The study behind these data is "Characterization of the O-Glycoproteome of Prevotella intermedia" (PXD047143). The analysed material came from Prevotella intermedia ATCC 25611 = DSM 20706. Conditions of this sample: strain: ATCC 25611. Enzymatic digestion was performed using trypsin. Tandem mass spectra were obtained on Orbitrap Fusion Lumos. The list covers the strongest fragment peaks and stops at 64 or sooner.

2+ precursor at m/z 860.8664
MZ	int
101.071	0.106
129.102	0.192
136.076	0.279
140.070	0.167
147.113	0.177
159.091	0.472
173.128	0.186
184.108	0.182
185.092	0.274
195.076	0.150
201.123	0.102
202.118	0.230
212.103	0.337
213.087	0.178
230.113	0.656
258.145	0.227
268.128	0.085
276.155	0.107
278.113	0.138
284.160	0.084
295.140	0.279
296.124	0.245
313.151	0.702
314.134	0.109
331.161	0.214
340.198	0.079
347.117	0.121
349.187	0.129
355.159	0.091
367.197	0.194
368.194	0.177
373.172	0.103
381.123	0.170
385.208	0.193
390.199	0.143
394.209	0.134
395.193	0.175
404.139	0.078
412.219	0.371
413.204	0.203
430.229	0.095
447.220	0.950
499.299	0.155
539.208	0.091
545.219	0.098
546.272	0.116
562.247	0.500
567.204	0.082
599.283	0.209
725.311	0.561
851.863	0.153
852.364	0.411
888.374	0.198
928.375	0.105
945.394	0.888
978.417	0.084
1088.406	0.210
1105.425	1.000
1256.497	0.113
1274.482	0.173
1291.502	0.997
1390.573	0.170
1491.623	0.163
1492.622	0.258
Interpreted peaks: 147.113 (y1 +K) | 276.155 (y2 +E) | 390.199 (y3 +N) | 447.220 (y4 +G) | 562.247 (y5 +D) | 725.311 (y6 +Y) | 888.374 (y7 +Y) | 945.394 (y8 +G) | 1105.425 (y9 +C(+57.02)) | 1291.502 (y10 +W) | 1390.573 (y11 +V) | 1491.623 (y12 +T) | 230.113 (b2 +QT) | 331.161 (b3 +T) | 430.229 (b4 +V) | 129.102 (y1-H2O) | 258.145 (y2-H2O) | 373.172 (y3-NH3) | 545.219 (y5-NH3) | 928.375 (y8-NH3) | 1088.406 (y9-NH3) | 1274.482 (y10-NH3) | 212.103 (b2-H2O) | 213.087 (b2-NH3) | 313.151 (b3-H2O) | 314.134 (b3-NH3) | 412.219 (b4-H2O) | 413.204 (b4-NH3) | 599.283 (b5-NH3) | 978.417 (b8-H2O) | 1256.497 (b10-H2O) | 101.071 (a1) | 202.118 (a2) | 851.863 (precursor-H2O^2) | 173.128 (TV-CO internal) | 201.123 (TV internal) | 347.117 (WC(+57.02) internal) | 381.123 (C(+57.02)GY internal) | 404.139 (WC(+57.02)G internal) | 567.204 (WC(+57.02)GY internal) | 136.076 (imm. Y) | 159.091 (imm. W) | 1492.622 (y12 isotope)
Top candidate: QTTVWC(+57.02)GYYDGNEK [99%]
PTMs: carbamidomethylation on C6; Monoisotopic mass: 1719.7199 Da; Cleavages seen: 12 of 13; Measured neutral mass: 1719.718 Da; Order not shown by the fragments: Q1-T2